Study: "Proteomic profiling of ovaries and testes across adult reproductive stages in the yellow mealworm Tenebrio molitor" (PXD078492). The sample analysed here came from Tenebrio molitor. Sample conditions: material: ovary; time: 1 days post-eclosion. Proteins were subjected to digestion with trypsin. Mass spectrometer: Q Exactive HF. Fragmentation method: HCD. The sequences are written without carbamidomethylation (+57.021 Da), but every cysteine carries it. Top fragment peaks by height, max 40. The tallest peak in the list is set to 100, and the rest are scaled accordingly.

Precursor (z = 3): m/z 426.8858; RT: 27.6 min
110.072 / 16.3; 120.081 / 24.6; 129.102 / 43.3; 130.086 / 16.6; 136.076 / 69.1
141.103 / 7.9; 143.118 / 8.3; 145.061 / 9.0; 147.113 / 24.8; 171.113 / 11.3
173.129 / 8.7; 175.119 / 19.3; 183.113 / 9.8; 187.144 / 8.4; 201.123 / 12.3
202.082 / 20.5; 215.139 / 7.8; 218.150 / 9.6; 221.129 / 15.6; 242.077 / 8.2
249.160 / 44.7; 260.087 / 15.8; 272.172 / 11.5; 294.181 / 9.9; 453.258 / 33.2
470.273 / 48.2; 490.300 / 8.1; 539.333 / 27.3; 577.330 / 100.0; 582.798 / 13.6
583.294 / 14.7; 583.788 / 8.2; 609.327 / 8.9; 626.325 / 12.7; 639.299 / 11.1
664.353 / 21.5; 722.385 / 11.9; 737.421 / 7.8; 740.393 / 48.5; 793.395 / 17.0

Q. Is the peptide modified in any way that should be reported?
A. No, none.

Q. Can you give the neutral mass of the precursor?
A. 1277.636 Da, where the mass equals 3 times (m/z − 1.00728).

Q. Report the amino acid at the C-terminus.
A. The residue is arginine (R).

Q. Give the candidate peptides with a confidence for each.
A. LGSDLEGHPTPR (prob. 99%)

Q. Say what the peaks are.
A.
110.072,imm H
143.118,a2
171.113,b2
175.119,y1
242.077,internal-GSD-H2O
260.087,internal-GSD
272.172,y2
470.273,y4
664.353,y6
793.395,y7

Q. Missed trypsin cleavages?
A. Zero.